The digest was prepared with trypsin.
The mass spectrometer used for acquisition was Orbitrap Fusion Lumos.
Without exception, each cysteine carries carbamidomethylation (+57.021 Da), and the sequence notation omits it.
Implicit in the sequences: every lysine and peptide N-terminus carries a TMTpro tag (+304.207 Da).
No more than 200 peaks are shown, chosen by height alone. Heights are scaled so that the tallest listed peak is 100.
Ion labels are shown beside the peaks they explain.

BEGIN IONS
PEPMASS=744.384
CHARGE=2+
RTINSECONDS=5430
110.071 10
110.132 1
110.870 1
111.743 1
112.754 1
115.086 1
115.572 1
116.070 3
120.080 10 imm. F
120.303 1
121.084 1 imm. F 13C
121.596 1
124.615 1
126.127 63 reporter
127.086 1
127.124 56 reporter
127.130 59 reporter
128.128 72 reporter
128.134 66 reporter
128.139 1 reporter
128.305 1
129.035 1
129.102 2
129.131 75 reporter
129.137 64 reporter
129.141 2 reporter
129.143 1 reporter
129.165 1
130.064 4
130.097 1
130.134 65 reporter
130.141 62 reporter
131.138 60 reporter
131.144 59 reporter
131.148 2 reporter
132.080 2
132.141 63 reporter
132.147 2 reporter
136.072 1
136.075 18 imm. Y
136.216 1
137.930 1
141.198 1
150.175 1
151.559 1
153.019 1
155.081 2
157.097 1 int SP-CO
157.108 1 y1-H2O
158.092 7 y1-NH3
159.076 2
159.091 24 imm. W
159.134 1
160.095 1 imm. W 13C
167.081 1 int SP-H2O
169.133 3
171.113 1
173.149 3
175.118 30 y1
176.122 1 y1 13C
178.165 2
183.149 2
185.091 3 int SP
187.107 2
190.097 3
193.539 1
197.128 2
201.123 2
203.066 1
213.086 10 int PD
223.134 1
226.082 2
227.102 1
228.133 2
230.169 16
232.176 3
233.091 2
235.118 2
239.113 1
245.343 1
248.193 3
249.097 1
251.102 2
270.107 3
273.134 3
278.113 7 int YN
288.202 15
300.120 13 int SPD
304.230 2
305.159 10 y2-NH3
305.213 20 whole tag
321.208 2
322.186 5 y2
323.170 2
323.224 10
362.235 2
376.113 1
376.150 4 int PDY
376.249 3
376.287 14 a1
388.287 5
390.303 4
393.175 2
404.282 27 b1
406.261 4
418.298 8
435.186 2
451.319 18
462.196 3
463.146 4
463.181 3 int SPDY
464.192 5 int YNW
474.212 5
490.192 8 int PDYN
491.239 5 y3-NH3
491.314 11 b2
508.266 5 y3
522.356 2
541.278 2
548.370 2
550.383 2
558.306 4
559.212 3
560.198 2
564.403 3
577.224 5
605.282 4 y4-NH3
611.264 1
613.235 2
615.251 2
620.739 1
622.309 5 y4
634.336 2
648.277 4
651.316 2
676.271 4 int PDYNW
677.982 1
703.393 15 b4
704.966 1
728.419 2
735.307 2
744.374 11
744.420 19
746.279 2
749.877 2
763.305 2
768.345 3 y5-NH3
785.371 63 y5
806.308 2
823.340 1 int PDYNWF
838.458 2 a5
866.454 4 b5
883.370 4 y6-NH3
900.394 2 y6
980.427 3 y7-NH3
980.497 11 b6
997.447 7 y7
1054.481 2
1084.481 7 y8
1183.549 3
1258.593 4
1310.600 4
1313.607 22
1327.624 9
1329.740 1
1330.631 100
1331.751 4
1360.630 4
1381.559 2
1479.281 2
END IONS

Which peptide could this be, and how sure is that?
- VSPDYNWFR (0.99)

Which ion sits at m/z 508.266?
Peak at m/z 508.266, assigned y3: the last 3 residues (WFR), charge 1+.

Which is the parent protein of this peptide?
Maspardin (Spg21, Q9CQC8), residues 6 to 14.